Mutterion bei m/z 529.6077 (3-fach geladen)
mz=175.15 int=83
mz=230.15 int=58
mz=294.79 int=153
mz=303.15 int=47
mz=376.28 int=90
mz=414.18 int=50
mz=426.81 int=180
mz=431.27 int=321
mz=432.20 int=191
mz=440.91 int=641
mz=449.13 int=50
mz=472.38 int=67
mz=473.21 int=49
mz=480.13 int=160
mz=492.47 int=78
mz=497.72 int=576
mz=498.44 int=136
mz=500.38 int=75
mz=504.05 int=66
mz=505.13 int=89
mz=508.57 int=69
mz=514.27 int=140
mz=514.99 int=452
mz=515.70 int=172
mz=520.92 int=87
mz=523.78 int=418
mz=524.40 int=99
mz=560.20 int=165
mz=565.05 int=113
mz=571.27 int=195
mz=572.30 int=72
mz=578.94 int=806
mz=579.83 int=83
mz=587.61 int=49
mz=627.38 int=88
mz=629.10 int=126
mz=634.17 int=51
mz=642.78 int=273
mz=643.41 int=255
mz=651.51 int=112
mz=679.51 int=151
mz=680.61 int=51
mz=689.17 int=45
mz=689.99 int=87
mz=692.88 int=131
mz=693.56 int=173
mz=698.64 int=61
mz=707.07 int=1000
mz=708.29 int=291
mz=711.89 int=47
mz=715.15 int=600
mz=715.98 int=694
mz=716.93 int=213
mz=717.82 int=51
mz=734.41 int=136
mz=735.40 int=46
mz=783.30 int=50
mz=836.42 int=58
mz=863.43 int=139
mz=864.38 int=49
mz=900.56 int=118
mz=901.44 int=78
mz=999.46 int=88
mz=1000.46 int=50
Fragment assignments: y1 (175.15) | b3^2 (294.79) | b4^2 (376.28) | y3 (431.27) | b5^2 (440.91) | y7^2 (500.38) | b6^2 (514.27) | precursor-H2O^3 (523.78) | y4 (560.20) | b3-NH3 (571.27) | b3-NH3 iso1 (572.30) | b7^2 (578.94) | y9^2 (629.10) | b8^2 (642.78) | b9^2 (707.07) | b4-NH3 (734.41) | b4-NH3 iso1 (735.40) | y6 (836.42) | y7 (999.46) | y7 iso1 (1000.46)
Possible identities:
  [TMT6plex]-TTRYEFEQQR - 0.99
PTMs: a TMT 6/10/11-plex tag on the N-terminus
Bonds covered: 8 of 9
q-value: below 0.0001
From protein: NAD kinase 2, mitochondrial (Nadk2, Q1HCL7)
Residues: 60-69
Taxon: Rattus norvegicus
Measured neutral mass: 1585.801 Da
Order taken from the database: T2-R3

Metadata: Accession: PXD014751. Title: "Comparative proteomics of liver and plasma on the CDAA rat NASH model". Origin (species): Rattus norvegicus. The sample: strain: Han Wistar (RjHan:WI); time: 12 weeks on diet; diet: CDAA and CSAA animals mixed in one TMT plex. Proteolysis: trypsin. Mass spectrometer Orbitrap Fusion Lumos, fragmentation CID. Fragments were measured at unit resolution, so match them within 0.5 m/z.